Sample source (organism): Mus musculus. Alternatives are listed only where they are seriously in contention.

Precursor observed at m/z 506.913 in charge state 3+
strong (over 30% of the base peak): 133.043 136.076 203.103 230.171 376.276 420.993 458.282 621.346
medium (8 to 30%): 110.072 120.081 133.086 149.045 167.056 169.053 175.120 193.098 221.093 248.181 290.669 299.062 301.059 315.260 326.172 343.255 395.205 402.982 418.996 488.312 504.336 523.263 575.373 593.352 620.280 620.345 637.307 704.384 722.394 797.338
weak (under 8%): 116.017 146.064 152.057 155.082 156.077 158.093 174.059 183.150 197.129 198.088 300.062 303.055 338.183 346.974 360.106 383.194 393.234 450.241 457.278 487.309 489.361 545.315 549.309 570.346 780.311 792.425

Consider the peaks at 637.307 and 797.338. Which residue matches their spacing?
Peak-to-peak difference 160.031; matches cysteine (C) with carbamidomethylation, residue mass 160.031.

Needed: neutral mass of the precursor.
Mass (neutral) 1517.717 Da, computed as (m/z − 1.00728) × 3.

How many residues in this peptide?
Length: 10 residues.

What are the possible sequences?
* [TMT6plex]-IN[Deamidated]YTC[Carbamidomethyl]NQGYR, probability 99%

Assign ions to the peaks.
133.043 (imm. C(cam)); 136.076 (imm. Y); 158.093 (y1-NH3); 175.120 (y1); 230.171 (cleaved tag); 315.260 (a1); 338.183 (y2); 343.255 (b1); 395.205 (y3); 458.282 (b2); 523.263 (y4); 593.352 (a3); 620.280 (y5-NH3); 621.346 (b3); 637.307 (y5); 704.384 (b4-H2O); 722.394 (b4); 780.311 (y6-NH3); 797.338 (y6)

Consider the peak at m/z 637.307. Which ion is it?
m/z: 637.307 | Ion: y5 | Description: the last 5 residues (NQGYR), charge 1+

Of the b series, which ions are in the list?
b1, b2, b3 and b4.